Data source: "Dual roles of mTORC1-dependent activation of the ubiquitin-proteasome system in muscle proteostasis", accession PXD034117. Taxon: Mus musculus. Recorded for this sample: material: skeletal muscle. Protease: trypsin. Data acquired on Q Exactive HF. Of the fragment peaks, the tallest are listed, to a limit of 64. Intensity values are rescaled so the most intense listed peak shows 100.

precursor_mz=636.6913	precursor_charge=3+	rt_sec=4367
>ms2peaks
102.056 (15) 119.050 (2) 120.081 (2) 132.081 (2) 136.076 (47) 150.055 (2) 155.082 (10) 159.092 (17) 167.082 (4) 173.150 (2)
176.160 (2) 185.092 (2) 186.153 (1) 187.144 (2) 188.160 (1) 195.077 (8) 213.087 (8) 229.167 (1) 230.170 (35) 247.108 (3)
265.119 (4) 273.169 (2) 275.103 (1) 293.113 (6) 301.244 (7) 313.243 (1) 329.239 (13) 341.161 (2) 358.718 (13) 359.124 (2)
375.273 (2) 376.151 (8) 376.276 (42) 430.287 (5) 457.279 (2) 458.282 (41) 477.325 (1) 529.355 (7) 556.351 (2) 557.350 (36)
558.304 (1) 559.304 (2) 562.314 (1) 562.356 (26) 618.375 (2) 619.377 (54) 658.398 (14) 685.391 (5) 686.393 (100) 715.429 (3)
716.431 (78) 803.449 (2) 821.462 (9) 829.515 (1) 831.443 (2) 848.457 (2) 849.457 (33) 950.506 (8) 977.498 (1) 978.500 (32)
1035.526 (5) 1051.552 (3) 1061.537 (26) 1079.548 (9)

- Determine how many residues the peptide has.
  It contains 12 residues.

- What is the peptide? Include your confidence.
  (tmt)-VEVEYETLPGWK(tmt)
How sure: very strong

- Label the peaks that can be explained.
  imm. E (102.056), imm. Y (136.076), PG internal (155.082), imm. W (159.092), cleaved tag (230.170), EY-CO internal (265.119), y2-NH3++ (273.169), EY-H2O internal (275.103), EY internal (293.113), a1+ (301.244), b1+ (329.239), PGW internal (341.161), y4++ (358.718), y1+ (376.276), a2+ (430.287), b2+ (458.282), a3+ (529.355), b3+ (557.350), y2+ (562.356), y3+ (619.377), a4+ (658.398), b4+ (686.393), y4+ (716.431), a5+ (821.462), y5+ (829.515), b5-H2O+ (831.443), b5+ (849.457), a6+ (950.506), b6+ (978.500), a7+ (1051.552), b7-H2O+ (1061.537), b7+ (1079.548)

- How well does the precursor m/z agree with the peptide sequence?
  Theoretical m/z 636.6888; mass error +3.9 ppm.

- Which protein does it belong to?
  Adenylosuccinate synthetase isozyme 1 (Adss1, P28650), residues 399 to 410.

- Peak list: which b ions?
  b1, b2, b3, b4, b5, b6 and b7.

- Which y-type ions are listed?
  y1, y2, y3, y4 and y5.